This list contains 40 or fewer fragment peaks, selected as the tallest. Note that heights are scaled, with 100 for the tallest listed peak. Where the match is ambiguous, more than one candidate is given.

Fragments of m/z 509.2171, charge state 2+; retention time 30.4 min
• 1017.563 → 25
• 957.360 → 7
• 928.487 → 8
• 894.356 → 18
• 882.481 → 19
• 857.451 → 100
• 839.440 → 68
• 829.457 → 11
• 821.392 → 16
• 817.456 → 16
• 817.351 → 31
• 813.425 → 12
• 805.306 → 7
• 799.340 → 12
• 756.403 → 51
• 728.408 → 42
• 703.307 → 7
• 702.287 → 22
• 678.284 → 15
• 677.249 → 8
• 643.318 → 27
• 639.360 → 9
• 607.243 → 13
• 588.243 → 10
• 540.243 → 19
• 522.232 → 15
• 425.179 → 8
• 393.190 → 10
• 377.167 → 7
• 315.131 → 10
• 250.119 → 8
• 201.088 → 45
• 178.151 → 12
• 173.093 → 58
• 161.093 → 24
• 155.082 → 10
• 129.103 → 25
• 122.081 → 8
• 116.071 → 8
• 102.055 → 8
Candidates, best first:
1. AENYEGHTP (99%)
Modified residues: none; Calculated monoisotopic mass: 1016.4199 Da; Protein match: NF-kappa-B inhibitor beta (NFKBIB, Q15653); Location: 202-210; Observed mass: 1016.420 Da
Identified fragments: {"102.055": "imm. E", "116.071": "y1+", "173.093": "a2+", "201.088": "b2+", "315.131": "b3+", "393.190": "y4-H2O+", "425.179": "EGHT internal", "522.232": "y5-H2O+", "540.243": "y5+", "607.243": "b5+", "703.307": "y6+", "799.340": "y7-H2O+", "817.351": "y7+"}

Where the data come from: The origin of the sample is Homo sapiens. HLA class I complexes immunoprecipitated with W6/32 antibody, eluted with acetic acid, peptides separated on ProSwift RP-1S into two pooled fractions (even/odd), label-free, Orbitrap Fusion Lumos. Conditions of this sample: strain: HCT116; material: colon cancer cells. The samples were not digested with a protease. The mass spectrometer was Orbitrap Fusion Lumos.